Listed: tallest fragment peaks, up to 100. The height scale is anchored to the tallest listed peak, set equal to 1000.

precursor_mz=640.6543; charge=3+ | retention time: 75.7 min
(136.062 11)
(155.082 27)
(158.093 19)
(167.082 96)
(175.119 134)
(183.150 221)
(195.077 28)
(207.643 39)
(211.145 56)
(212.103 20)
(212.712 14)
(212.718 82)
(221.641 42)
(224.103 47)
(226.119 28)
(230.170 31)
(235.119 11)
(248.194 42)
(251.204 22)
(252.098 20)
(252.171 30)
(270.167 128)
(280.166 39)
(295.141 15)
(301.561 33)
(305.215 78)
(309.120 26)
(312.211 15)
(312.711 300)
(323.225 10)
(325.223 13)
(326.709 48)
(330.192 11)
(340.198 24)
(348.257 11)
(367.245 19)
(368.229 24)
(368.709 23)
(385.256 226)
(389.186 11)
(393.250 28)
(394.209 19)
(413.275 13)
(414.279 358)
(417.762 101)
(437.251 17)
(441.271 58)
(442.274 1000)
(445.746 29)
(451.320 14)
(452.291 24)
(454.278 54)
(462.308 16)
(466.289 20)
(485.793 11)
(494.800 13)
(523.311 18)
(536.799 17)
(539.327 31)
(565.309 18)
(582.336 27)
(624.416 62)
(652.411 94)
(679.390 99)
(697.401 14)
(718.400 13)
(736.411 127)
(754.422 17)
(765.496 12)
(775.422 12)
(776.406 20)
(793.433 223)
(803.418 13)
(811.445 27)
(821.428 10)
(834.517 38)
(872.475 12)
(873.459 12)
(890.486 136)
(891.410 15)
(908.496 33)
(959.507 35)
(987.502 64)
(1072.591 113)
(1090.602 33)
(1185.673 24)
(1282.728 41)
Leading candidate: (tmtpro)-HPLLS(ph)PGGPQS(ph)PLR (99%)
PTMs: a TMTpro tag on the N-terminus, phosphorylation on S5 and phosphorylation on S11 | Molecular formula: C73[13C]7H133N21[15N]2O27P2 | Theoretical neutral mass: 1918.9392 Da | Precursor mass error: +1.0 ppm | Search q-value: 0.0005 | Species: Mus musculus | Order not fixed by the main ion series: S5-P6, P9-S11, P12-L13
What each peak is: [(175.119, "y1 +R"), (385.256, "y3 +PL"), (389.186, "y6²⁺ +PQS(ph)"), (891.410, "y8 +GG"), (442.274, "b1 +(tmtpro)-H"), (221.641, "b1²⁺"), (539.327, "b2 +P"), (270.167, "b2²⁺"), (652.411, "b3 +L"), (326.709, "b3²⁺"), (765.496, "b4 +L"), (158.093, "y1-NH3"), (367.245, "y3-H2O"), (368.229, "y3-NH3"), (454.278, "y4-H3PO4"), (582.336, "y5-H3PO4"), (679.390, "y6-H3PO4"), (340.198, "y6-H3PO4²⁺"), (736.411, "y7-H3PO4"), (368.709, "y7-H3PO4²⁺"), (793.433, "y8-H3PO4"), (890.486, "y9-H3PO4"), (445.746, "y9-H3PO4²⁺"), (834.517, "b5-H3PO4"), (417.762, "b5-H3PO4²⁺"), (466.289, "b6-H3PO4²⁺"), (494.800, "b7-H3PO4²⁺"), (523.311, "b8-H3PO4²⁺"), (414.279, "a1"), (624.416, "a3"), (155.082, "int PG"), (183.150, "int PL-CO"), (211.145, "int PL"), (212.103, "int PGG"), (226.119, "int PQ"), (305.215, "cleaved tag")]

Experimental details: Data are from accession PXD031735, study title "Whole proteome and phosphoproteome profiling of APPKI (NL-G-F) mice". The specimen is from Mus musculus. Sample conditions: material: brain. Cleaved with trypsin. Instrument: Q Exactive HF (fragmentation by HCD).